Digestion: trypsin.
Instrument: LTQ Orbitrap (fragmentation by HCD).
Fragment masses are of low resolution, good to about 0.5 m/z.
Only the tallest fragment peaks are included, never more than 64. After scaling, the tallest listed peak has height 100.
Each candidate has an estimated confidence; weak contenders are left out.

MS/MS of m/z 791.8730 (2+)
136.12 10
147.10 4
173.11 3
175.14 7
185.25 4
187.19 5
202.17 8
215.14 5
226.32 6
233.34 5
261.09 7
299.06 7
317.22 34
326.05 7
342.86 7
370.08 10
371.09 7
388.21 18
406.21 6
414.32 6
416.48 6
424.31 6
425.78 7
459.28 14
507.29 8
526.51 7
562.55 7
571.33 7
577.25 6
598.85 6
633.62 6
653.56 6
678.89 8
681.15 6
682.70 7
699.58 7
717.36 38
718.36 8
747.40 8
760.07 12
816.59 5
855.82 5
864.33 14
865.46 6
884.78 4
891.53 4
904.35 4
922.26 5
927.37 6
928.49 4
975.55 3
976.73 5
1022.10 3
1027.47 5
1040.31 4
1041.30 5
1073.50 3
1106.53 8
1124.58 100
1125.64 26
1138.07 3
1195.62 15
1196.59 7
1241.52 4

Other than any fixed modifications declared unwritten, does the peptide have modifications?
No modification to report.

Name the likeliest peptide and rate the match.
1. SNDAAPYFPLTGDSK (confident)

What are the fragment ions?
Imm-Y = 136.12, y1 = 147.10, b2 = 202.17, b3-18 = 299.06, b3 = 317.22, b4-18 = 370.08, b4 = 388.21, y4 = 406.21, b5 = 459.28, y5 = 507.29, y7 = 717.36, y7+i = 718.36, y8 = 864.33, y8+i = 865.46, y9 = 1027.47, y10-18 = 1106.53, y10 = 1124.58, y10+i = 1125.64, y11 = 1195.62, y11+i = 1196.59

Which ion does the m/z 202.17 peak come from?
That's b2 at m/z 202.17, in other words the first 2 residues (SN), charge 1+.

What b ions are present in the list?
b2, b3, b4 and b5.